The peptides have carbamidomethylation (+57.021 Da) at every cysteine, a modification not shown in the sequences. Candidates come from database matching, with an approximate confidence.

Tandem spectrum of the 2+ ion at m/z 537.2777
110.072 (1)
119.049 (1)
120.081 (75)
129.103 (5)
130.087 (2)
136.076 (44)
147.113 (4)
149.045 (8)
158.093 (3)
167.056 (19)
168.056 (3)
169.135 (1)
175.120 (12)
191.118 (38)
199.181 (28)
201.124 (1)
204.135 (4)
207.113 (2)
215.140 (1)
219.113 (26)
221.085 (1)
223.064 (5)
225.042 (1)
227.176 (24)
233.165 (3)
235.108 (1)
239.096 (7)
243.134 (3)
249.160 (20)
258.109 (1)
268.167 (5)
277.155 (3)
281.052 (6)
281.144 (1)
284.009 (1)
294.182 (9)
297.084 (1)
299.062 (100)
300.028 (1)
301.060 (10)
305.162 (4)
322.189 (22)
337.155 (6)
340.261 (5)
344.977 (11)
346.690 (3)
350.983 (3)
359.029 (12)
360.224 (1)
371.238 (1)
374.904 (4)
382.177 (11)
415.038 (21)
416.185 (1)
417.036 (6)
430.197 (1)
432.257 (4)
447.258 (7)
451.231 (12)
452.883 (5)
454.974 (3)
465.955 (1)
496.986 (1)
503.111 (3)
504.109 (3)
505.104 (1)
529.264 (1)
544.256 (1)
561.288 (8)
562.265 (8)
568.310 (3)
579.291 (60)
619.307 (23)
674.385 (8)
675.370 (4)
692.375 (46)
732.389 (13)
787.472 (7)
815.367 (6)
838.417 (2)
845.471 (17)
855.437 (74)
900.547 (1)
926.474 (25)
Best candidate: FAYIQEFR (confidence 99%)
Modified residues: none
Theoretical neutral mass: 1072.5342 Da
Precursor error: +6.2 ppm
Stretches of unproven order: none
Fragment ions: 175.120: y1 | 322.189: y2 | 451.231: y3 | 579.291: y4 | 692.375: y5 | 346.690: y5++ | 855.437: y6 | 926.474: y7 | 219.113: b2 | 382.177: b3 | 158.093: y1-NH3 | 305.162: y2-NH3 | 562.265: y4-NH3 | 281.144: y4-H2O++ | 838.417: y6-NH3 | 191.118: a2 | 207.113: internal AY-CO | 235.108: internal AY | 249.160: internal YI-CO | 258.109: internal QE | 277.155: internal YI | 120.081: Imm-F | 136.076: Imm-Y

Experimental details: The sample was prepared from Homo sapiens. Ions fragmented via HCD.